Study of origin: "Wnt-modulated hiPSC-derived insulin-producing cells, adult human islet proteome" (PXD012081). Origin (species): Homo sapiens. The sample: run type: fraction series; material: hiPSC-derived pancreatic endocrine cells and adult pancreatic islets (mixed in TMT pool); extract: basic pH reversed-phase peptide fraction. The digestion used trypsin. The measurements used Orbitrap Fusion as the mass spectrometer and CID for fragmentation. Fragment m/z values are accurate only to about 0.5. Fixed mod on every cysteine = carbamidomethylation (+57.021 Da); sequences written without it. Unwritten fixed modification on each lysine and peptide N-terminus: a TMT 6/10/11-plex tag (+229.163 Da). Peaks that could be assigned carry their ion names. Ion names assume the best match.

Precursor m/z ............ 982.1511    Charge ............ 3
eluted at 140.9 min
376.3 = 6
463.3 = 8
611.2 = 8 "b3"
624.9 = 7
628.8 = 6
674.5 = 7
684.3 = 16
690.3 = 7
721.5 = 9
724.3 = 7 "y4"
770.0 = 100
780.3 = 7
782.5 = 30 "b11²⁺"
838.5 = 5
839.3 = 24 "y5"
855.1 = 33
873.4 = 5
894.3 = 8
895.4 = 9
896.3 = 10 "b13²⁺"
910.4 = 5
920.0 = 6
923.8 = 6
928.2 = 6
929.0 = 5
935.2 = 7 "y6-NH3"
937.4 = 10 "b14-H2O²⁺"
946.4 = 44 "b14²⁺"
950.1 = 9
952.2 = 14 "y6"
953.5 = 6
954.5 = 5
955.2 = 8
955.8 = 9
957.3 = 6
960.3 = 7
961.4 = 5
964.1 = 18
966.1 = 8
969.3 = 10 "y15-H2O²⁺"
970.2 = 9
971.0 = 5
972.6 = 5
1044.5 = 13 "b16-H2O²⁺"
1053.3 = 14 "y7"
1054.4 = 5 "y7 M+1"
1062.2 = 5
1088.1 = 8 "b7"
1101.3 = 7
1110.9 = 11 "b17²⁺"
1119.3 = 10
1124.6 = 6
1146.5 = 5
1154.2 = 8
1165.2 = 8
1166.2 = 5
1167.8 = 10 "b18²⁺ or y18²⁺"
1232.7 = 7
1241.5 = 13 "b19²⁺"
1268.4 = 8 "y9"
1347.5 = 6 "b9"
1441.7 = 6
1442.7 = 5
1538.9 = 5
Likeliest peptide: EHDSYQVCVTDLNTTLDNFSK [almost certain, 99%]
Mods: only the fixed ones
Chemical formula: C121[13C]8H200N30[15N]2O44S
Monoisotopic mass: 2943.4326 Da
Precursor error: -0.4 ppm
Share of listed intensity explained: 37%
Backbone bonds with an ion: 11 of 20
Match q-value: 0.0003
Organism: Homo sapiens